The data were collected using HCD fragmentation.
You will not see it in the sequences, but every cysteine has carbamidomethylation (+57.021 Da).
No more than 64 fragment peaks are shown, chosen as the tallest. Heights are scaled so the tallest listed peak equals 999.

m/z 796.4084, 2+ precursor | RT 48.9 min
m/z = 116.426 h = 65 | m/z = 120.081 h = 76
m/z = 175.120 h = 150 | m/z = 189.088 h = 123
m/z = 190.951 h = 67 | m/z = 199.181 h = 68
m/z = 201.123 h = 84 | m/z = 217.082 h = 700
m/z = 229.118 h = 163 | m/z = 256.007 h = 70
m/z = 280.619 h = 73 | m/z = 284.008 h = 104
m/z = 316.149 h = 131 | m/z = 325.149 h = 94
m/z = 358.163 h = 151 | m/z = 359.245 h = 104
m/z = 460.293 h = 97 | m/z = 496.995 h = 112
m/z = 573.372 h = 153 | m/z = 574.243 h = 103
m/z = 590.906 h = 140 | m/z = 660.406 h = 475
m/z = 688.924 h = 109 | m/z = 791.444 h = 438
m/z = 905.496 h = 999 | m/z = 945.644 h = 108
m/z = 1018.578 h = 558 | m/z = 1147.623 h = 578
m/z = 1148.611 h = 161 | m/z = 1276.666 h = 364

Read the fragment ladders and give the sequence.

The 2+ precursor at m/z 796.4084 corresponds to a neutral mass of 1590.802 Da.

y ions in order from the C-terminus, measured from water plus a proton (19.018):
y1 175.120: +156.102 = R
y3 359.245: +184.125 = a gap that could be A + L/I
y4 460.293: +101.048 = T
y5 573.372: +113.079 = L/I
y6 660.406: +87.034 = S
y7 791.444: +131.038 = M
y8 905.496: +114.052 = N
y9 1018.578: +113.082 = L/I
y10 1147.623: +129.045 = E
y11 1276.666: +129.043 = E
MH+ minus the last y ion: 315.14 = an unresolved gap

b series, read from the N-terminus, beginning at a proton (1.007):
b2 217.082: +216.075 = a gap that could be D + T, or E + S
b3 316.149: +99.067 = V
b5 574.243: +258.094 = perhaps E + E

Partial sequence: {216.075}VEELNMSLT{184.125}R. Each L may be isoleucine.

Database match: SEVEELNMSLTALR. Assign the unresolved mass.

The gap of 216.075 is SE, calculated 216.075.
The gap of 184.125 is AL, calculated 184.121.
Whole peptide: calculated 1590.792 Da, measured 1590.802.

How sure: 0.99
Ion assignments: 175.120 -> y1 +R; 359.245 -> y3 +AL; 460.293 -> y4 +T; 573.372 -> y5 +L; 660.406 -> y6 +S; 791.444 -> y7 +M; 905.496 -> y8 +N; 1018.578 -> y9 +L; 1147.623 -> y10 +E; 1276.666 -> y11 +E; 217.082 -> b2 +SE; 316.149 -> b3 +V; 574.243 -> b5 +EE; 189.088 -> a2; 201.123 -> int SL; 229.118 -> int EV; 358.163 -> int EVE